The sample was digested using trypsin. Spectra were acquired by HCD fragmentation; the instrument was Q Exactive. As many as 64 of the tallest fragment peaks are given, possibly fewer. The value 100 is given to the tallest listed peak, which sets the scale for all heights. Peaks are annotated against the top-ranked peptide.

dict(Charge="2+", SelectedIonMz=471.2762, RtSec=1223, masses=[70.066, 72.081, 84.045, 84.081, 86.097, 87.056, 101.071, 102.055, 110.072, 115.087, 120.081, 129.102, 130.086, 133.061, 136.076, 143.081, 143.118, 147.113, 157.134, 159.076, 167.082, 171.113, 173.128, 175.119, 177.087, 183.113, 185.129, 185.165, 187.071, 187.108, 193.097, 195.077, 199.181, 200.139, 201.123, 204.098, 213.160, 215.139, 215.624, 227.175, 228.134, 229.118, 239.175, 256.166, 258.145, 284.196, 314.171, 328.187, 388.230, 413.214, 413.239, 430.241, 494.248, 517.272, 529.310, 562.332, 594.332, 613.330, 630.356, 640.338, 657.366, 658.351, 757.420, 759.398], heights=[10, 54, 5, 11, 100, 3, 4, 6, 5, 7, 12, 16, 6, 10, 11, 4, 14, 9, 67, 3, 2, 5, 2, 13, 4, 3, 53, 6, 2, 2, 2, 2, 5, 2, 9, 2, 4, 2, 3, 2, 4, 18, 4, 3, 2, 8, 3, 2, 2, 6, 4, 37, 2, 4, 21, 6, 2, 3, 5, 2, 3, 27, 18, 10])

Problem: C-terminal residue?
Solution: R, that is, arginine.

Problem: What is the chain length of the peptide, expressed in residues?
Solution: Number of residues: 9.

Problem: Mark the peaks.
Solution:
y1 +R: 175.119
y4 +PSA: 430.241
y4(2+): 215.624
y5 +V: 529.310
y6 +Q[Deamidated]: 658.351
y7 +V: 757.420
b2 +AL: 185.129
b3 +V: 284.196
b4 +Q[Deamidated]: 413.239
y4-17: 413.214
y6-18: 640.338
a2: 157.134
SA internal: 159.076
LV-28 internal: 185.165
VQ[Deamidated]-28 internal: 201.123
LV internal: 213.160
VQ[Deamidated] internal: 229.118
VQ[Deamidated]V internal: 328.187
imm. P: 70.066
imm. V: 72.081
imm. L/I: 86.097

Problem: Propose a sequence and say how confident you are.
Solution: ALVQ[Deamidated]VPSAR - almost certain, 99%

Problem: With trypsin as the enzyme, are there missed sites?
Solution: Missed sites: 0.